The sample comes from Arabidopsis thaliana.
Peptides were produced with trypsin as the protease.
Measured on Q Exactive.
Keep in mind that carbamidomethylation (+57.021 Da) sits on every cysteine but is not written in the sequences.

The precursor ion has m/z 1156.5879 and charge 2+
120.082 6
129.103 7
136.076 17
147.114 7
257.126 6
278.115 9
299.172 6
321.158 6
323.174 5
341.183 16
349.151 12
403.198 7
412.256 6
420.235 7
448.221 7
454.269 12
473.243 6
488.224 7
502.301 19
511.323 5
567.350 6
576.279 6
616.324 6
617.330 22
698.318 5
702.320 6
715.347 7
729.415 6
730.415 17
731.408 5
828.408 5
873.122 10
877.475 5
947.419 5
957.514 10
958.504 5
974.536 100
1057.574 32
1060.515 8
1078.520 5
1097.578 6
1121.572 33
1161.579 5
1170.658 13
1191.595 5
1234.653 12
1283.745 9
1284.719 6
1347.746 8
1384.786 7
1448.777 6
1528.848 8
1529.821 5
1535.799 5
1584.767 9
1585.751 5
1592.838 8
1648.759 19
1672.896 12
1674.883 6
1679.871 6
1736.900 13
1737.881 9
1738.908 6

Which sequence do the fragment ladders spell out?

At charge 2+, a precursor m/z of 1156.5879 gives a neutral mass of 2311.161 Da.

Take water plus a proton (19.018) as the start and read the y series from the C-terminus:
y1 147.114: +128.096 = K
y(n) 502.301: +355.187 = residues not identified by this step
y(n) 617.330: +115.029 = D
y(n) 730.415: +113.085 = L/I
y(n) 877.475: +147.060 = F
y(n) 974.536: +97.061 = P
y(n) 1121.572: +147.036 = M(+15.99)
y(n) 1234.653: +113.081 = L/I
y(n) 1347.746: +113.093 = L/I
y(n) 1448.777: +101.031 = T
y(n) 1535.799: +87.022 = S
y(n) 1592.838: +57.039 = G
y(n) 1679.871: +87.033 = S
y(n) 1736.900: +57.029 = G
Gap from the last y ion to MH+: 575.27 = residues not identified by this step

The b series is read from the N-terminus and starts from a proton (1.007):
b(n) 448.221: +447.214 = residues not identified by this step
b(n) 576.279: +128.058 = Q
b(n) 1078.520: +502.241 = residues not identified by this step
b(n) 1191.595: +113.075 = L/I

Result: (447.214 Da)QGSGSTLLM[+15.9949]PFLD(355.187 Da)K, incomplete where a mass is shown. Each L may be isoleucine.

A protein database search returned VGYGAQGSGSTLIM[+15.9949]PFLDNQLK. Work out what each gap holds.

Gap 447.214 -> VGYGA (447.212)
Gap 355.187 -> NQL (355.186)
The whole peptide comes to 2311.152 Da, against 2311.161 measured.

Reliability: very high
Fragment annotation: y8 (974.536); y9 (1121.572); y9-CH4SO (1057.574); y5 (617.330); y4 (502.301); y6 (730.415); imm. Y (136.076); y16 (1736.900); y10-CH4SO (1170.658); int GYGA (349.151); y10 (1234.653); y16-CH4SO (1672.896); y8-NH3 (957.514); y11-CH4SO (1283.745); int GYG (278.115); y11 (1347.746); y14 (1592.838); y14-CH4SO (1528.848); b12-H2O (1060.515); b5 (448.221); a2 (129.103); y1 (147.114); y12-CH4SO (1384.786); int PFLDNQ (715.347); y15 (1679.871); int PFLD (473.243); int GAQ (257.126); imm. F (120.082); b6 (576.279); b8-H2O (702.320); y12 (1448.777); b11-H2O (947.419); y13 (1535.799); b13 (1191.595); y7 (877.475); b12 (1078.520)